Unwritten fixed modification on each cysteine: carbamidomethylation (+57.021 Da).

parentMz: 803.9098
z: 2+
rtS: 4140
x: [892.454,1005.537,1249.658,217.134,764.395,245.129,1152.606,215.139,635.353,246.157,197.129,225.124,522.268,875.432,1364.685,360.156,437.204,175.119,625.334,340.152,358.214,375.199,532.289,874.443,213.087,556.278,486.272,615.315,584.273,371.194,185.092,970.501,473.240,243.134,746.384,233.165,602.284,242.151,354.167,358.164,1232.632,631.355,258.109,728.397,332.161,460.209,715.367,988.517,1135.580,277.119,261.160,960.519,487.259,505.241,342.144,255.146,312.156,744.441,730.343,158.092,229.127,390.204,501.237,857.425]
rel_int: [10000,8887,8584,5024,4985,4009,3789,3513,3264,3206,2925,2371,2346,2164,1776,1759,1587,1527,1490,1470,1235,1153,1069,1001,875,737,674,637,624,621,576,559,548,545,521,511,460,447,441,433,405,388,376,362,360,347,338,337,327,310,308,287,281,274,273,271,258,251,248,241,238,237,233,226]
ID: no confident match
Observed mass: 1605.805 Da

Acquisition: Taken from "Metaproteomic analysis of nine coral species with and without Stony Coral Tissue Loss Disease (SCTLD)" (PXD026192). Recorded for this sample: organism: Dichocoenia stokesii; material: coral nubbin (tissue with skeleton). Cleaved with trypsin. The mass spectrometer used for acquisition was Orbitrap Fusion Lumos.